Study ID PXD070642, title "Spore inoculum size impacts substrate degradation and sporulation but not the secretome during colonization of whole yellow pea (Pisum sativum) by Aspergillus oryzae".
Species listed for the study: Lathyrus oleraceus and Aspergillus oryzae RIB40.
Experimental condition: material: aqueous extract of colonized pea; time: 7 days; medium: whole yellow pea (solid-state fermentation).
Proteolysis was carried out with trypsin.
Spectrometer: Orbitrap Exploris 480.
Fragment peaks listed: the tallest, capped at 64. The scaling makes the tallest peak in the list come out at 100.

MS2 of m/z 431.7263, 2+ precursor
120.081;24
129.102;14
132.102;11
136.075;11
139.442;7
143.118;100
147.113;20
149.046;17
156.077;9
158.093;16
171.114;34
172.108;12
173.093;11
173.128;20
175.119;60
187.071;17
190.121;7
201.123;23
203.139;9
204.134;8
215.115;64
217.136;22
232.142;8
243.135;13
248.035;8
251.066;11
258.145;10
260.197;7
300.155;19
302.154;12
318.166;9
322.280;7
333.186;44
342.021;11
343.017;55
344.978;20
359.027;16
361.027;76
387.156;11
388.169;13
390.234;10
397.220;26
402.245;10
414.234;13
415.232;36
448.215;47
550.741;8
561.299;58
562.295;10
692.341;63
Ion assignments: 143.118 a2, 158.093 y1-NH3, 171.114 b2, 175.119 y1, 215.115 y2-NH3, 232.142 y2, 302.154 b3, 333.186 y3, 448.215 y4, 561.299 y5, 692.341 y6
Peptide call: GIMLDTGR
Probability: 99%
Competing matches: -
Elemental formula: C35H63N11O12S; Theoretical neutral mass: 861.4378 Da; Error: +0.2 ppm; Backbone bonds with an ion: 6 of 7; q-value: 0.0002; Species: Aspergillus oryzae; Precursor neutral mass: 861.438 Da; Stretches of unproven order: G1-I2